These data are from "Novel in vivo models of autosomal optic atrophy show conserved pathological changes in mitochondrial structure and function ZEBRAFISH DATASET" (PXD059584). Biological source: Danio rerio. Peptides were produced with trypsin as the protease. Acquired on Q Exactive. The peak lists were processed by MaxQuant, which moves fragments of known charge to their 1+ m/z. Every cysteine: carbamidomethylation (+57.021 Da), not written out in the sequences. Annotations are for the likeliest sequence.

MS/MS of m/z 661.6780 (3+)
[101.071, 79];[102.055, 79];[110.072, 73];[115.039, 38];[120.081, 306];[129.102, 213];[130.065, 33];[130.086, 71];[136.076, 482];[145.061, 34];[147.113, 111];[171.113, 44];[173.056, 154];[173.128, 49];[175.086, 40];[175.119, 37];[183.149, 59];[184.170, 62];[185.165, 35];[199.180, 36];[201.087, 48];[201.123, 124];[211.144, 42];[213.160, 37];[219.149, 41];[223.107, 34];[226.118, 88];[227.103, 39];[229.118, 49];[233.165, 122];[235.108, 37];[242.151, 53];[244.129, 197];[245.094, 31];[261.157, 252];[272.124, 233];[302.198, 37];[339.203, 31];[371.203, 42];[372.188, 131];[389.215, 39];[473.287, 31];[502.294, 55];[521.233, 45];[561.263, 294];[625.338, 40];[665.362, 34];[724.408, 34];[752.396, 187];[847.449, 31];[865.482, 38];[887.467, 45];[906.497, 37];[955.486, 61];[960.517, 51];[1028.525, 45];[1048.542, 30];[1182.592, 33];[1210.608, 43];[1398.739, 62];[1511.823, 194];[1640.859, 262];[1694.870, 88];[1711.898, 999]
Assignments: [(147.113, "y1"), (261.157, "y2"), (389.215, "y3"), (502.294, "y4"), (665.362, "y5"), (752.396, "y6"), (865.482, "y7"), (1398.739, "y11"), (1511.823, "y12"), (1640.859, "y13"), (1711.898, "y14"), (173.056, "b2"), (272.124, "b3"), (955.486, "b9"), (129.102, "y1-H2O"), (130.086, "y1-NH3"), (371.203, "y3-H2O"), (372.188, "y3-NH3"), (1694.870, "y14-NH3"), (847.449, "y14-H2O++"), (145.061, "a2"), (244.129, "a3"), (171.113, "VA internal"), (173.128, "LS-CO internal"), (201.087, "AE internal"), (201.123, "LS internal"), (229.118, "LD internal"), (242.151, "LQ internal"), (101.071, "imm. Q"), (102.055, "imm. E"), (136.076, "imm. Y")]
Peptide matches:
1. DGVAELDRVYLSYLQNK, confident
PTMs: none
Explained intensity: 69%
Bonds covered: 13 of 16
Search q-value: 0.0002
From protein: Actinodin1 (and1, E7F5V5)
Location: 82-98